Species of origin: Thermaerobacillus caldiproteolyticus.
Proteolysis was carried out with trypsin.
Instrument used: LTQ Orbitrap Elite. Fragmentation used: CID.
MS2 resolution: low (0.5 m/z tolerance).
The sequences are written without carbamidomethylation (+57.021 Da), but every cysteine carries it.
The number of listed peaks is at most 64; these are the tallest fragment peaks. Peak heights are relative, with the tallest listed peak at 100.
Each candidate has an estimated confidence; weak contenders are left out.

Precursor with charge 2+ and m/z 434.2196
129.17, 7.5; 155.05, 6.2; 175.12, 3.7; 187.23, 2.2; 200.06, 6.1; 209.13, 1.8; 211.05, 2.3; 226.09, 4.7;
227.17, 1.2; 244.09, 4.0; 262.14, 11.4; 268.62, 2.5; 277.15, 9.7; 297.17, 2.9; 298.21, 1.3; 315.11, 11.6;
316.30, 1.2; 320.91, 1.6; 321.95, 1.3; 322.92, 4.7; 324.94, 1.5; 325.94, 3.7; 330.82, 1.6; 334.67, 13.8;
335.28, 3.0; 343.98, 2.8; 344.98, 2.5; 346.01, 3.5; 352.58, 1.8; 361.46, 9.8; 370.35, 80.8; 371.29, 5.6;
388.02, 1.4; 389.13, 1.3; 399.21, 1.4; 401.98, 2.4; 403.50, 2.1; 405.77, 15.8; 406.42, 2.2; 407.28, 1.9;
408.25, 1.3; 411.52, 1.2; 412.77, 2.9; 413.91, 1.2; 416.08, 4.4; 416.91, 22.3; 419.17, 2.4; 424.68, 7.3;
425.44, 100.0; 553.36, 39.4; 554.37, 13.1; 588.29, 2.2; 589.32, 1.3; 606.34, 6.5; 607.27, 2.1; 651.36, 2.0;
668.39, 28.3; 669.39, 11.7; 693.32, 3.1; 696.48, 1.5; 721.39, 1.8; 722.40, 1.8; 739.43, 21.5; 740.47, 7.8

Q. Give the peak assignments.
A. 175.12 y1+; 262.14 y2+; 553.36 y4+; 277.15 y4++; 668.39 y5+; 334.67 y5++; 739.43 y6+; 370.35 y6++; 405.77 y7++; 129.17 b2+; 200.06 b3+; 315.11 b4+; 606.34 b6+; 693.32 b7+; 244.09 y2-H2O+; 651.36 y5-NH3+; 361.46 y6-H2O++; 297.17 b4-H2O+; 588.29 b6-H2O+; 425.44 parent-H2O++; 554.37 y4+ isotope; 607.27 b6+ isotope; 669.39 y5+ isotope; 740.47 y6+ isotope

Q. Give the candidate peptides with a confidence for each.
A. GAADKYSR
Confidence: firm, 99%
Could also be: none found

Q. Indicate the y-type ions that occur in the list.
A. y1, y2, y4, y5, y6 and y7.

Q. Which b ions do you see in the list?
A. b2, b3, b4, b6 and b7.

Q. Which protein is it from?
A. Aspartate--tRNA(Asp/Asn) ligase (aspS, A0A7V9Z3Y5), residues 330 to 337.

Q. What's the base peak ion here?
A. m/z 425.44, ion parent-H2O++, the whole peptide after loss of water.